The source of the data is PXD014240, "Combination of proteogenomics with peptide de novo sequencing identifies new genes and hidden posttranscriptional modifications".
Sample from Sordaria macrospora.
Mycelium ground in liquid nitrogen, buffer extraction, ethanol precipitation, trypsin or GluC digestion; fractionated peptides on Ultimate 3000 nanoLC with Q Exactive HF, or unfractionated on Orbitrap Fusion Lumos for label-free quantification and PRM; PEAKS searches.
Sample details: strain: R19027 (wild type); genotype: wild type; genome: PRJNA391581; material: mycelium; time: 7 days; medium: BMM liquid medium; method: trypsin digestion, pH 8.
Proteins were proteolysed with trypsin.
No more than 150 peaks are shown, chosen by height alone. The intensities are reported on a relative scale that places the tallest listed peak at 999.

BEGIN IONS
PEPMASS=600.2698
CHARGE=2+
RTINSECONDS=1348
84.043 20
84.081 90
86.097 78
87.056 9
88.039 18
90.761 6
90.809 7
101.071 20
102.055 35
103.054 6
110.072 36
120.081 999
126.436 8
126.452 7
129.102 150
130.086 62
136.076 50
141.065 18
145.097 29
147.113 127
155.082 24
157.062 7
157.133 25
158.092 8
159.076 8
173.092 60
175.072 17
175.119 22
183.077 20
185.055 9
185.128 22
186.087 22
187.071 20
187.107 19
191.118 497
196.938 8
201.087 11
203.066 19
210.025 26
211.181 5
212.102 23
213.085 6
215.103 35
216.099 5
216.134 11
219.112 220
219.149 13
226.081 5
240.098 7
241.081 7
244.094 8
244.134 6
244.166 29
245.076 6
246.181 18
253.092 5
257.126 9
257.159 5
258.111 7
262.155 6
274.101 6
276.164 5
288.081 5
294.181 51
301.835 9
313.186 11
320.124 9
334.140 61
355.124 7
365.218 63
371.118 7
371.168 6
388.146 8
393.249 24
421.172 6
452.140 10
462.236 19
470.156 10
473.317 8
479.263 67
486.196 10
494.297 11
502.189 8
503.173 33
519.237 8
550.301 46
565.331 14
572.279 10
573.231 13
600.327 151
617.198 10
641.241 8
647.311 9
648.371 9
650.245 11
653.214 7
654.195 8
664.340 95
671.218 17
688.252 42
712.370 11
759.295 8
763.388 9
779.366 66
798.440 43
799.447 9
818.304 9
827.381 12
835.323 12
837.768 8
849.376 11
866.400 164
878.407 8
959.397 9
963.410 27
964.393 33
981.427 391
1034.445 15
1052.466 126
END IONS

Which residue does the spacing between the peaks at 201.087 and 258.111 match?
The gap is 57.024, which matches glycine (G), residue mass 57.021.

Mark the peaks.
147.113	y1
246.181	y2
393.249	y3
494.297	y4
565.331	y5
712.370	y6
201.087	b2
258.111	b3
129.102	y1-H2O
130.086	y1-NH3
648.371	y6-CH4SO
981.427	y9-H2O
1052.466	y10-H2O
183.077	b2-H2O
240.098	b3-H2O
355.124	b4-H2O
470.156	b5-H2O
102.055	a1
173.092	a2
244.094	int AGD
288.081	int GDD
84.081	immonium K-NH3
88.039	immonium D
120.081	immonium F

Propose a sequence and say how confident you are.
1. EAGDDM(ox)ATFVK: probable

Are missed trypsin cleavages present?
No missed sites.

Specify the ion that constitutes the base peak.
For m/z 120.081, the assignment is immonium F: the immonium ion of phenylalanine.

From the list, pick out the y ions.
y1, y2, y3, y4, y5 and y6.